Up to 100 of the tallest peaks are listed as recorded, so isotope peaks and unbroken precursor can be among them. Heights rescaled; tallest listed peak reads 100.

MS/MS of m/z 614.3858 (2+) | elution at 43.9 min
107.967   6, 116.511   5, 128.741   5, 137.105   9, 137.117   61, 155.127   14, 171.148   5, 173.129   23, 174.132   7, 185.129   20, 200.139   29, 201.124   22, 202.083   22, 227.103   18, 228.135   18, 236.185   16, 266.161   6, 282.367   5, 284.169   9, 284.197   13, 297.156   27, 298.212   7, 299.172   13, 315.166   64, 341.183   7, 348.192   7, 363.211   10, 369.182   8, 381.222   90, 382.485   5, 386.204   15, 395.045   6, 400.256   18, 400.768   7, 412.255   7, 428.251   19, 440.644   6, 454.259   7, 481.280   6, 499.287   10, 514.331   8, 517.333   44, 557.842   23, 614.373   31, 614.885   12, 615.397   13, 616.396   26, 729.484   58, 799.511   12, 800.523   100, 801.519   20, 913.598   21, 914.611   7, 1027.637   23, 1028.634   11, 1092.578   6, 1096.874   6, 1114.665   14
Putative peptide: LSNLALVK(+8)PEK(+8)
P(correct): 99%
Not ruled out: none close
Modifications: a heavy SILAC label on K8 and a heavy SILAC label on K11
Elemental formula: C43[13C]12H98N10[15N]4O16
Share of listed intensity explained: 85%
Backbone bonds with an ion: 10 of 10
Measured neutral mass: 1226.757 Da
Annotated peaks: 137.12 -> y1-H2O+ | 155.13 -> y1+ | 173.13 -> a2+ | 174.13 -> a2+ isotope | 185.13 -> int. LA | 200.14 -> int. NL-CO | 201.12 -> b2+ | 202.08 -> int. SN | 227.10 -> int. PE | 228.14 -> int. NL | 236.19 -> int. VK(+8) | 266.16 -> y2-H2O+ | 284.17 -> y2+ | 284.20 -> int. ALV | 297.16 -> b3-H2O+ | 298.21 -> int. LAL | 299.17 -> int. NLA | 315.17 -> b3+ | 363.21 -> y3-H2O+ | 381.22 -> y3+ | 386.20 -> int. SNLA | 400.26 -> a4+ | 400.77 -> y7++ | 412.26 -> int. NLAL | 428.25 -> b4+ | 481.28 -> b5-H2O+ | 499.29 -> b5+ | 514.33 -> y9++ | 517.33 -> y4+ | 557.84 -> y10++ | 616.40 -> y5+ | 729.48 -> y6+ | 800.52 -> y7+ | 801.52 -> y7+ isotope | 913.60 -> y8+ | 1027.64 -> y9+ | 1028.63 -> y9+ isotope | 1114.67 -> y10+

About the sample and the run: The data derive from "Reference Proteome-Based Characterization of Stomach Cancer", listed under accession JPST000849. The sample was sourced from Homo sapiens. Conditions of this sample: strain: SNU-1; material: cells; health: stomach cancer; fraction: fraction 7. The enzyme used for digestion was trypsin. Run on Q Exactive, fragmented with HCD.